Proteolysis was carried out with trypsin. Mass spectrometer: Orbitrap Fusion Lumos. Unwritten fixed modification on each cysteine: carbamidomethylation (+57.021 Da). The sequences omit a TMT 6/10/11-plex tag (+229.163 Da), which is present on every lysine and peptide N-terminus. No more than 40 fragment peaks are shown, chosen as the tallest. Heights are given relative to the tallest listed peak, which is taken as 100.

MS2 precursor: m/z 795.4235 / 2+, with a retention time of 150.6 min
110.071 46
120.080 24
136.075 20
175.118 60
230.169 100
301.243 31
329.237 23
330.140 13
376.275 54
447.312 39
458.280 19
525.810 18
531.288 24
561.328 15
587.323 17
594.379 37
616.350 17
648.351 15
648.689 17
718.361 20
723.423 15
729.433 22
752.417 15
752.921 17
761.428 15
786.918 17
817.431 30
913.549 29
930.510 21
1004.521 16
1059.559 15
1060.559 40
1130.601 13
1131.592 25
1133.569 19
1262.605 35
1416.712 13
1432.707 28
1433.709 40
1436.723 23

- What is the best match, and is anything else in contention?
  VEEMVLEAIGDR [99%]

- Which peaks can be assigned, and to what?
  175.118 y1
230.169 tag ion
301.243 a1
329.237 b1
330.140 y3-NH3
458.280 b2
531.288 y5
587.323 b3
718.361 b4
817.431 b5
930.510 b6
1059.559 b7
1130.601 b8

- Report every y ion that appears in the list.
  y1 and y5.

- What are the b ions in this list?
  b1, b2, b3, b4, b5, b6, b7 and b8.